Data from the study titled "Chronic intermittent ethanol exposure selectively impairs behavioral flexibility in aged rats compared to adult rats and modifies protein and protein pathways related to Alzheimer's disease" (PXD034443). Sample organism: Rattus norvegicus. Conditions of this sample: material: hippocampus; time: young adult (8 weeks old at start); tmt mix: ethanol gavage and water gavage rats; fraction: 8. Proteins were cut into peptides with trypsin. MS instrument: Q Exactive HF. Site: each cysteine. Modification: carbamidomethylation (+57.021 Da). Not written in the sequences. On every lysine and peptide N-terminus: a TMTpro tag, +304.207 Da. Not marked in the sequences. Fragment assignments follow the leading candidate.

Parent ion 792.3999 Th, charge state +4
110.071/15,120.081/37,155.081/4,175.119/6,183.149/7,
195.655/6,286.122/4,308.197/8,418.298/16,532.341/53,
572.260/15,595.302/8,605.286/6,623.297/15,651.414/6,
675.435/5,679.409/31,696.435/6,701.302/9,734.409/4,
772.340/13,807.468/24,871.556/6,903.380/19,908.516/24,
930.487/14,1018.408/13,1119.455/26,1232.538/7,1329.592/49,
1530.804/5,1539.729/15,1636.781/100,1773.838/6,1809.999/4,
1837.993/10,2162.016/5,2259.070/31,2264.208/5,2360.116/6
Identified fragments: 175.12 = y1+ +R, 572.26 = y4+ +HME, 701.30 = y5+ +E, 772.34 = y6+ +A, 903.38 = y7+ +M, 1018.41 = y8+ +D, 1119.46 = y9+ +T, 1232.54 = y10+ +I, 1329.59 = y11+ +P, 1539.73 = y13+ +PI, 1636.78 = y14+ +P, 1773.84 = y15+ +H, 2162.02 = y19+, 2259.07 = y20+ +P, 2360.12 = y21+ +T, 418.30 = b1+ +I, 532.34 = b2+ +N, 679.41 = b3+ +F, 807.47 = b4+ +Q, 908.52 = b5+ +T, 1530.80 = b11+, 1837.99 = b14+ +PPI, 2264.21 = b18+, 651.41 = a3+, 1810.00 = a14+, 155.08 = internal PG, 286.12 = internal PGM, 308.20 = internal PPI, 623.30 = internal PGMLSH, 110.07 = imm. H, 120.08 = imm. F
Possible identities:
- INFQTPGMLSHPPIPITDMAEHMER (99%)
Modifications: only the fixed ones
Calculated monoisotopic mass: 3165.5734 Da
Intensity explained: 90%
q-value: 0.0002
Stretches of unproven order: G7-S10, P13-I14, H22-E24